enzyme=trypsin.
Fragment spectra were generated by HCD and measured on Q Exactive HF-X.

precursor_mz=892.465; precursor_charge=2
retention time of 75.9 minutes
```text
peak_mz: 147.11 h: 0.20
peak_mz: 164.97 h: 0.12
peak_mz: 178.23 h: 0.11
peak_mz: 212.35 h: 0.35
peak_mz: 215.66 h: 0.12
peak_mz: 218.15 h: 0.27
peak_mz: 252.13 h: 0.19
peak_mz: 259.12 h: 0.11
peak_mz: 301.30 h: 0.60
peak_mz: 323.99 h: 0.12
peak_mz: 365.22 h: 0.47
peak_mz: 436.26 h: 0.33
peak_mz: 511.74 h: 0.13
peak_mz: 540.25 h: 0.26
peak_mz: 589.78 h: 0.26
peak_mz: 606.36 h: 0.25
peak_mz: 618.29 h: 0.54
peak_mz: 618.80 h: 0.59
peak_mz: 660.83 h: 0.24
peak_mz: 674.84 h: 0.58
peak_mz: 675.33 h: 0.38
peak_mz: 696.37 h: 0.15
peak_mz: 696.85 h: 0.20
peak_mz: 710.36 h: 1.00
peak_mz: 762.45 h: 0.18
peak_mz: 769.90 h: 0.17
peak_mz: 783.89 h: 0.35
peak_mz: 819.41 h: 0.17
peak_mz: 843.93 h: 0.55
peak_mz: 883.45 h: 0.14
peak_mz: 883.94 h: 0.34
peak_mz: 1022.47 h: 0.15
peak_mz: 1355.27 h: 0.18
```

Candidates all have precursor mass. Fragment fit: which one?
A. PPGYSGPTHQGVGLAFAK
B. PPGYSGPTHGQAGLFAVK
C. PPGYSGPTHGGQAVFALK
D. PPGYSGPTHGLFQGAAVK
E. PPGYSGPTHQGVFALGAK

PPGYSGPTHQGVGLAFAK, labeled A.

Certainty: secure
Assignments:
147.11,y1
218.15,y2
252.13,b3
365.22,y3
436.26,y4
511.74,b10 2+
540.25,b11 2+
589.78,b12 2+
606.36,y6
618.29,b13 2+
618.80,b13 2+ iso1
674.84,b14 2+
710.36,b15 2+
762.45,y8
783.89,b16 2+
819.41,b17 2+
843.93,y17 2+
883.45,parent-H2O 2+
883.94,parent-NH3 2+
1022.47,b10